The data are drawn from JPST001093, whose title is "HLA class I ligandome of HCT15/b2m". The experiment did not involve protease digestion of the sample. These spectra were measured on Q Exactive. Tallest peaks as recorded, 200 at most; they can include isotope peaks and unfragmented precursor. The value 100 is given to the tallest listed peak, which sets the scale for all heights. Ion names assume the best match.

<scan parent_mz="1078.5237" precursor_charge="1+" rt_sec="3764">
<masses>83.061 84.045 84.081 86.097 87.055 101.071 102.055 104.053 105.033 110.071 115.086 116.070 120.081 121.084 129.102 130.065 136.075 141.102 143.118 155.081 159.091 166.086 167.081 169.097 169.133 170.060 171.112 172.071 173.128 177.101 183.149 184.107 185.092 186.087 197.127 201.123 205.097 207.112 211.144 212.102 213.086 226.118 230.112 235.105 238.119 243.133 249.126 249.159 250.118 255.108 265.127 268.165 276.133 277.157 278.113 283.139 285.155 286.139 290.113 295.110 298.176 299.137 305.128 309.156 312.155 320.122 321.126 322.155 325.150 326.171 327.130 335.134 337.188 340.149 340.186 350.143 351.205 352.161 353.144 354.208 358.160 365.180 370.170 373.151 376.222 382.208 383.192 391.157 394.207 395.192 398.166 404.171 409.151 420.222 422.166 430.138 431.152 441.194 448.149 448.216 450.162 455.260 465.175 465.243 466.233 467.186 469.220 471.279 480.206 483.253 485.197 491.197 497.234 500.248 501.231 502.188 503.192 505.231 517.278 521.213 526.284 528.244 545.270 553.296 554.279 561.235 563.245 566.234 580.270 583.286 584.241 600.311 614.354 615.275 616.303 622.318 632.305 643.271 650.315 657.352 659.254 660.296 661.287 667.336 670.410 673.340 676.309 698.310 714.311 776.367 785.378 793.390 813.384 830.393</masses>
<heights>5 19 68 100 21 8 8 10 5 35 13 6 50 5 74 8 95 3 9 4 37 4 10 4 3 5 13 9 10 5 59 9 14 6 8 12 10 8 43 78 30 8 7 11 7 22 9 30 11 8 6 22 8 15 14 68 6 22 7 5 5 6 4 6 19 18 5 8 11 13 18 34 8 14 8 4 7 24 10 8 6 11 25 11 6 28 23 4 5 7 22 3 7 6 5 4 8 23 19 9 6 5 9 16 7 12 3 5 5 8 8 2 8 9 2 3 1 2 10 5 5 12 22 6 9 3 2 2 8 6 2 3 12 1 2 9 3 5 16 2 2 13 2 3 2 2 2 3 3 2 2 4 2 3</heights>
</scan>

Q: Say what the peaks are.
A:
- 249.126: y2+
- 793.390: y7+
- 171.112: b2+
- 286.139: b3+
- 383.192: b4+
- 553.296: b6+
- 667.336: b7+
- 776.367: y7-NH3+
- 650.315: b7-NH3+
- 143.118: a2+
- 86.097: imm. L/I
- 87.055: imm. N
- 104.053: imm. M
- 136.075: imm. Y

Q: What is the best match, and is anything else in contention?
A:
1) AVDPLGNYMV (0.98)

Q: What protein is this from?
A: Sperm-associated antigen 5 (SPAG5, Q96R06), residues 118 to 127.